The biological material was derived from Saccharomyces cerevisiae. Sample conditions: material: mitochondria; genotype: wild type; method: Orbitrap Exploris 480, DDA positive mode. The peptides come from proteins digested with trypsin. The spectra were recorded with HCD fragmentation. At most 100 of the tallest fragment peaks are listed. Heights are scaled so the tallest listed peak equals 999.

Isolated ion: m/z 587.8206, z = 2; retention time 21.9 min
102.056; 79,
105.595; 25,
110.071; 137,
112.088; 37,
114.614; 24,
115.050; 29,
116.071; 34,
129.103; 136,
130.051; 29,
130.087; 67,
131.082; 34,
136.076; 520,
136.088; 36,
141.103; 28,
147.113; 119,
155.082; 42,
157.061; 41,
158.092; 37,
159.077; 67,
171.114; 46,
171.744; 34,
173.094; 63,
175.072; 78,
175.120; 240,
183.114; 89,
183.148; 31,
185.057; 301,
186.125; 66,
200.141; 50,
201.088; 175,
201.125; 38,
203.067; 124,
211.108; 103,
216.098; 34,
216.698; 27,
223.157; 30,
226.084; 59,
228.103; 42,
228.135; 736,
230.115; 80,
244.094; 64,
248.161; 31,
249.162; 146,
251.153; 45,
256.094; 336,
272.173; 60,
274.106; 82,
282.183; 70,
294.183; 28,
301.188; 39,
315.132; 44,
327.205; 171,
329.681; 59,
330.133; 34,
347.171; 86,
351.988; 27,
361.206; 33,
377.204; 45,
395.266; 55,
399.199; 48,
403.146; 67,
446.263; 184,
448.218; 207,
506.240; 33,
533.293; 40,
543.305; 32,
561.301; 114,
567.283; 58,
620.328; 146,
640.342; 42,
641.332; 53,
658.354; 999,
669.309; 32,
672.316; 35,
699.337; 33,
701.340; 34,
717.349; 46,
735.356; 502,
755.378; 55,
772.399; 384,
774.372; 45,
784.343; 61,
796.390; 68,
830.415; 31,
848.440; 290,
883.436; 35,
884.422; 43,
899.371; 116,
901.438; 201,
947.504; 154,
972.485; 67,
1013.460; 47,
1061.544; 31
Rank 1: LNVIN[Deamidated]SSPTTK 0.99
Modifications: deamidation on N5
Monoisotopic mass: 1173.6241 Da
Error: +2.2 ppm
Bond coverage: 9 of 10
Source protein: Mitochondrial fusion and transport protein UGO1 (UGO1, Q03327)
Protein positions: 50-60
Neutral mass: 1173.627 Da
Peaks accounted for: 228.14: b2, 735.36: y7, 848.44: y8, 446.26: y4, 327.21: b3, 947.50: y9, 620.33: y6, 129.10: y1-H2O, 147.11: y1, 211.11: b2-NH3, 130.09: y1-NH3, 200.14: a2, 717.35: y7-H2O, 533.29: y5, 1061.54: y10, 248.16: y2